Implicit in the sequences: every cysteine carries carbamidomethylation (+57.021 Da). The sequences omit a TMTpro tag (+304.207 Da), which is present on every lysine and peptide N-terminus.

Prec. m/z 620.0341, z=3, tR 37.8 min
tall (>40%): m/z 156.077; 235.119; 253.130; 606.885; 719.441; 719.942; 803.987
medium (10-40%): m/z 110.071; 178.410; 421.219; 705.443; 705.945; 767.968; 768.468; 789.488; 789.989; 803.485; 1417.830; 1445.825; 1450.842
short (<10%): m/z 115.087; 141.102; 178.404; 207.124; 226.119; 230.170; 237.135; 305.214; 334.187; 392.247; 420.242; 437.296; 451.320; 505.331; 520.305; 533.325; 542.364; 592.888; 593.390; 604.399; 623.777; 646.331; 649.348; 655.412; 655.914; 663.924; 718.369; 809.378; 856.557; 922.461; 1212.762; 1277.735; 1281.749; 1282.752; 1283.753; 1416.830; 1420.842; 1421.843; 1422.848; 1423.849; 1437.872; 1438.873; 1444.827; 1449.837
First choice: SIVIRPLEPQPAPH - confident
Mods: only the fixed ones; Formula: C79[13C]7H141N21[15N]2O22; Calculated mass: 1857.0797 Da; Precursor error: +0.4 ppm; Intensity explained: 71%; Backbone bonds with an ion: 11 of 13; Organism: Homo sapiens; Observed mass: 1857.080 Da; Termini: one end was not made by the enzyme
Fragment matches: {"110.071": "H immonium", "156.077": "y1+", "226.119": "int. PQ", "235.119": "y2-H2O+", "253.130": "y2+", "305.214": "tag ion", "392.247": "b1+", "421.219": "y4+", "437.296": "b5++", "505.331": "b2+", "542.364": "b7++", "604.399": "b3+", "606.885": "b8++", "646.331": "y6+", "655.412": "b9++", "655.914": "b9++ M+1", "719.441": "b10++", "719.942": "b10++ M+1", "767.968": "b11++", "768.468": "b11++ M+1", "803.485": "b12++", "803.987": "b12++ M+1", "856.557": "b5-NH3+", "1212.762": "b8+", "1420.842": "b10-NH3+", "1421.843": "b10-NH3+ M+1", "1422.848": "b10-NH3+ M+2", "1423.849": "b10-NH3+ M+3", "1437.872": "b10+", "1438.873": "b10+ M+1"}

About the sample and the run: Sample origin: Homo sapiens. Sample details: strain: HCT116; material: cell lysate; extract: soluble fraction after 48-58 °C heat gradient; multiplexed treatments: water control, O-acetyl-ADP-ribose, ADP-ribose, nicotinamide, NAD, AMP (1 mM each). The peptides come from proteins digested with trypsin. Spectra were acquired by HCD fragmentation; the instrument was Orbitrap Fusion Lumos.